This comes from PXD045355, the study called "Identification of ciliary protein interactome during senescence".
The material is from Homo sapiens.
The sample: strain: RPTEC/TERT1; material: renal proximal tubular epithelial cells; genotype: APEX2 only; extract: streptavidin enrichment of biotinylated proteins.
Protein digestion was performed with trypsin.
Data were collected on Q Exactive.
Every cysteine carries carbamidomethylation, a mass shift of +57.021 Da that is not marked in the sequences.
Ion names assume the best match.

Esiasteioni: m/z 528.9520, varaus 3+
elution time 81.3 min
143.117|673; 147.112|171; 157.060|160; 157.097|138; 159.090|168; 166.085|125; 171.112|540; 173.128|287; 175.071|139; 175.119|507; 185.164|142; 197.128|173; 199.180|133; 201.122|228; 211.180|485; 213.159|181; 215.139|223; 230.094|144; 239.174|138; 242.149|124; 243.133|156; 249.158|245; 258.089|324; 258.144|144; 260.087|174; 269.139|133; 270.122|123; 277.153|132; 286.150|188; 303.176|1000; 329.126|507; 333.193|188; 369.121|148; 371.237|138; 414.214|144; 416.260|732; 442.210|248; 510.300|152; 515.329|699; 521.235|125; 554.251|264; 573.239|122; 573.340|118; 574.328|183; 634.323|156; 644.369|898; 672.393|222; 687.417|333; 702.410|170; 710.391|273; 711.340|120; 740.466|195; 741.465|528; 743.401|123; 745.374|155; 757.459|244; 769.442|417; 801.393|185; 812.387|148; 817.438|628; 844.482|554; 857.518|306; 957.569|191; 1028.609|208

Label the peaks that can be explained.
175.119 (y1+ +R) | 303.176 (y3+ +GA) | 416.260 (y4+ +L) | 515.329 (y5+ +V) | 644.369 (y6+ +E) | 757.459 (y7+ +I) | 844.482 (y8+ +S) | 957.569 (y9+ +I) | 1028.609 (y10+ +A) | 171.112 (b2+ +GL) | 286.150 (y3-NH3+) | 143.117 (a2+) | 242.149 (int(LGA)) | 329.126 (int(PCA)) | 442.210 (int(PCAI))

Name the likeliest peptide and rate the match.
{"GLEPCAISIEVLGAR": 0.99}